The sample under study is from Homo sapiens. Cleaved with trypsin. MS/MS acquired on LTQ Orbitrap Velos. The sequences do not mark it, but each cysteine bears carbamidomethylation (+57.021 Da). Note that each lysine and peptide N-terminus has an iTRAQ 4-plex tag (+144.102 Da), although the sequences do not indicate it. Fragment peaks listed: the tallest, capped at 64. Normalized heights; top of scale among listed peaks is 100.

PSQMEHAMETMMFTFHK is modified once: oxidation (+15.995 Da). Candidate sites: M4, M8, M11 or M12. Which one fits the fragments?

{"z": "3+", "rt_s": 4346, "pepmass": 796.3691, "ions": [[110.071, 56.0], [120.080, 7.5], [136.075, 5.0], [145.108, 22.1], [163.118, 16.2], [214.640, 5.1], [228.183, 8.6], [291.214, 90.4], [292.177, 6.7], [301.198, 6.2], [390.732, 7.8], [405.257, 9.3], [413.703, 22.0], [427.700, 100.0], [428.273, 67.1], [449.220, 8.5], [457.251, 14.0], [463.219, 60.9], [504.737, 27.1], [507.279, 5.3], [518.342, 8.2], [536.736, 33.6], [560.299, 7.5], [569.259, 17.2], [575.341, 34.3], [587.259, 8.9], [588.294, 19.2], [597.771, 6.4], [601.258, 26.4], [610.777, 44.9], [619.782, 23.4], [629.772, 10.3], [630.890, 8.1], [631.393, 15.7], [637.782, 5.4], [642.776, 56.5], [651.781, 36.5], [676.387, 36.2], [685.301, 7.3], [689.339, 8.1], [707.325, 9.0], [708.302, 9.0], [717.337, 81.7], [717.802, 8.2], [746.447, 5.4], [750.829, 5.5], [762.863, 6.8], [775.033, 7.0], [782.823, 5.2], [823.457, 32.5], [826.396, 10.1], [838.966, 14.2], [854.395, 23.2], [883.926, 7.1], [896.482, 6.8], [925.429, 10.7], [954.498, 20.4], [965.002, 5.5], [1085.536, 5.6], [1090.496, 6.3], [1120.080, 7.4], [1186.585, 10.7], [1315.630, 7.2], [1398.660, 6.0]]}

Assigned site M8: PSQMEHAM[+15.9949]ETMMFTFHK. M8 accounts for b8^2 at 536.736, b9^2 at 601.258 and b10^2 at 651.781, which M11 cannot do. Supporting ion data: b6^2 at 427.700, b7^2 at 463.219 and b5 at 717.337. Fit: M8, not M4. Modification at M8 explains b8^2 at 536.736, b9^2 at 601.258 and b10^2 at 651.781; modification at M12 does not.

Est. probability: 0.99
Annotated peaks: 291.214 [y1], 428.273 [y2], 214.640 [y2^2], 575.341 [y3], 676.387 [y4], 823.457 [y5], 954.498 [y6], 1085.536 [y7], 1186.585 [y8], 1315.630 [y9], 457.251 [b3], 588.294 [b4], 717.337 [b5], 854.395 [b6], 427.700 [b6^2], 925.429 [b7], 463.219 [b7^2], 536.736 [b8^2], 601.258 [b9^2], 651.781 [b10^2], 782.823 [b12^2], 1398.660 [y10-CH4SO], 642.776 [b10-H2O^2], 708.302 [b11-H2O^2], 301.198 [a2], 560.299 [a4], 689.339 [a5], 826.396 [a6], 775.033 [precursor-CH4SO^3], 110.071 [imm(H)], 120.080 [imm(F)], 145.108 [tag ion]